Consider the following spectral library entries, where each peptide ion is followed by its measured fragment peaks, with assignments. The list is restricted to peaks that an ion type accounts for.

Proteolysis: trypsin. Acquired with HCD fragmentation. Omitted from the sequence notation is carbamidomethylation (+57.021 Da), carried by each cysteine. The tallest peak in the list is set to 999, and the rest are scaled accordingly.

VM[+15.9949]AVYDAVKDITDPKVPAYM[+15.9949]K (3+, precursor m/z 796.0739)
[129.102,831][y1-H2O] [130.086,79][y1-NH3] [136.075,405][immonium Y] [147.112,312][y1] [183.112,300][b2-CH4SO]
[247.110,882][b2] [254.149,189][b3-CH4SO] [294.146,128][y2] [318.147,999][b3] [325.221,245][int. PKV]
[378.163,66][int. VYD] [389.220,292][a4] [417.214,291][b4] [443.264,74][y8-CH4SO(2+)] [457.208,65][y3]
[475.261,503][y8(2+)] [561.301,164][y5-CH4SO] [625.300,584][y5] [724.366,169][y6] [763.045,82][y20(3+)]
[763.380,151][y20(3+) iso1] [774.731,280][parent-CH4SO(3+)] [846.439,65][y15(2+)] [885.510,206][y8-CH4SO] [903.962,186][y16(2+)]
[949.513,602][y8] [953.501,72][y17-CH4SO(2+)] [985.497,598][y17(2+)] [1035.018,141][y18(2+)] [1035.529,219][y18(2+) iso1]
[1038.531,233][b19-NH3(2+)] [1070.546,566][y19(2+)] [1120.554,64][b20(2+)] [1437.668,163][b13]
Estimated confidence: 99%

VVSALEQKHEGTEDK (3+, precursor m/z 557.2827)
[129.102,644][y1-H2O] [130.086,108][y1-NH3] [147.113,201][y1] [159.077,58][int. SA] [171.149,717][a2]
[199.144,234][b2] [240.133,55][int. VSA-H2O] [243.133,26][int. LE] [244.129,68][y2-H2O] [258.142,28][int. VSA]
[262.138,105][y2] [401.202,26][int. SALE] [491.237,83][y13(3+)] [524.260,57][y14(3+)] [527.256,31][y9-H2O(2+)]
[549.252,78][y5] [551.271,78][parent-H2O(3+)] [591.775,59][y10-H2O(2+)] [600.779,63][y10(2+)] [640.333,50][b12(2+)]
[657.322,215][y11(2+)] [678.291,77][y6] [692.832,110][y12(2+)] [727.348,152][y13-H2O(2+)] [736.355,999][y13(2+)]
[776.875,26][y14-H2O(2+)] [785.885,181][y14(2+)] [815.351,190][y7] [943.442,71][y8] [1071.503,55][y9]
[1200.549,57][y10]
Estimated confidence: 99%

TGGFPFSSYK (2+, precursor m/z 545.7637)
[120.081,426][immonium F] [129.102,125][y1-H2O] [130.086,29][y1-NH3] [131.082,137][a2] [136.075,125][immonium Y]
[147.113,72][y1] [159.077,309][b2] [198.087,47][b3-H2O] [216.098,496][b3] [217.133,26][int. FP-CO]
[245.128,60][int. FP] [310.175,50][y2] [314.152,19][int. PFS-H2O] [332.160,20][int. PFS] [345.157,16][b4-H2O]
[364.685,160][y6(2+)] [397.208,66][y3] [419.192,28][int. PFSS] [466.232,16][y4-H2O] [484.241,149][y4]
[631.306,102][y5] [710.346,51][y6-H2O] [728.362,999][y6] [932.446,166][y8] [989.473,148][y9]
Estimated confidence: 99%

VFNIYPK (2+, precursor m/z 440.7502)
[120.081,954][immonium F] [129.102,128][y1-H2O] [130.086,30][y1-NH3] [136.076,151][immonium Y] [147.113,139][y1]
[200.139,119][int. NI-CO] [219.149,926][a2] [226.155,172][y2-H2O] [228.134,204][int. NI] [234.125,18][int. FN-CO]
[244.165,999][y2] [247.144,179][b2] [249.161,15][int. IY-CO] [261.123,20][int. YP] [262.119,202][int. FN]
[277.155,17][int. IY] [361.187,77][b3] [375.202,222][int. FNI] [391.196,128][int. NIY] [407.229,334][y3]
[520.313,111][y4] [538.265,25][int. FNIY] [617.327,83][y5-NH3] [634.355,523][y5] [764.400,21][y6-NH3]
[781.424,461][y6]
Estimated confidence: 99%

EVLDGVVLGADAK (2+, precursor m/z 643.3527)
[129.102,204][y1-H2O] [130.087,23][y1-NH3] [147.113,91][y1] [157.097,21][int. GV] [201.123,999][a2]
[211.107,163][b2-H2O] [218.149,149][y2] [229.118,676][b2] [242.149,19][int. LGA] [244.092,28][int. GAD]
[272.124,65][int. DGV] [286.139,177][int. LDG] [315.129,29][int. GADA] [324.192,113][b3-H2O] [333.176,88][y3]
[342.204,20][b3] [357.174,37][int. LGAD] [371.192,76][int. DGVV] [385.206,65][int. VLDG] [461.235,470][y5]
[496.238,110][b5-H2O] [574.319,463][y6] [595.312,83][b6-H2O] [613.323,21][b6] [673.388,680][y7]
[772.458,100][y8] [829.479,463][y9] [944.503,546][y10] [1039.576,24][y11-H2O] [1057.589,483][y11]
Estimated confidence: 99%